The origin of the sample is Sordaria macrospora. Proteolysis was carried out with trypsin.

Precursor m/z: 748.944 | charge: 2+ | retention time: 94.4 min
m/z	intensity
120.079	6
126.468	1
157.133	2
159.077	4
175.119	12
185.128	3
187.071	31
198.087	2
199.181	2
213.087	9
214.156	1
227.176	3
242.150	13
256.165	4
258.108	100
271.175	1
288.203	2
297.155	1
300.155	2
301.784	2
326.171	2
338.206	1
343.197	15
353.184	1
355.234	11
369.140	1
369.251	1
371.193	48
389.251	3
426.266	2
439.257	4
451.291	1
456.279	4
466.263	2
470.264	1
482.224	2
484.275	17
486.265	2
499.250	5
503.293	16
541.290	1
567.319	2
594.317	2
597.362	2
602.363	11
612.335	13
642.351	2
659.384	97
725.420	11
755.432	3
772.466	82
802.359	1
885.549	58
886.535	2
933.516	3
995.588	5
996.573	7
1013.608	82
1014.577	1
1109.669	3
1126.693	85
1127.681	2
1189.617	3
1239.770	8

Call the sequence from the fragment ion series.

For the precursor at m/z 748.944 in charge state 2+, the neutral mass is 1495.873 Da.

y series, reading in from the C-terminus, initial value water plus a proton (19.018):
y1 175.119: +156.101 = R
y2 288.203: +113.084 = L/I
y3 389.251: +101.048 = T
y4 503.293: +114.042 = N
y5 602.363: +99.070 = V
y6 659.384: +57.021 = G
y7 772.466: +113.082 = L/I
y8 885.549: +113.083 = L/I
y9 1013.608: +128.059 = Q
y10 1126.693: +113.085 = L/I
y11 1239.770: +113.077 = L/I
The gap from the last y ion to the whole peptide (MH+) is 257.11, which corresponds to a mass that would fit A + W, or E + Q

b series, N-terminal residue first, counted from a proton (1.007):
b 187.071: +186.064 = a mass that would fit W, or A + D, or E + G
b 258.108: +71.037 = A
b 371.193: +113.085 = L/I
b 484.275: +113.082 = L/I
b 612.335: +128.060 = Q
b 725.420: +113.085 = L/I

The steps fix [186.064 Da]ALLQLLGVNTLR, where a mass stands for residues that they leave open. Any L could be I.

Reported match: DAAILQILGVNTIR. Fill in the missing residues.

186.064: DA, 186.064 by calculation
Whole peptide: calculated 1495.872 Da, measured 1495.873.

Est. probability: 99%
Identified fragments: y1+ at 175.119; y2+ at 288.203; y3+ at 389.251; y4+ at 503.293; y5+ at 602.363; y6+ at 659.384; y7+ at 772.466; y8+ at 885.549; y9+ at 1013.608; y10+ at 1126.693; y11+ at 1239.770; b2+ at 187.071; b3+ at 258.108; b4+ at 371.193; b5+ at 484.275; b6+ at 612.335; b7+ at 725.420; y2-NH3+ at 271.175; y4-NH3+ at 486.265; y6-NH3+ at 642.351; y10-NH3+ at 1109.669; b4-H2O+ at 353.184; b5-H2O+ at 466.263; a2+ at 159.077; a4+ at 343.197; a5+ at 456.279; AI-CO internal at 157.133; AI internal at 185.128; IL-CO internal at 199.181; LQ-CO internal at 214.156; IL internal at 227.176; LQ internal at 242.150; AAI internal at 256.165; ILQ internal at 355.234; AAIL internal at 369.251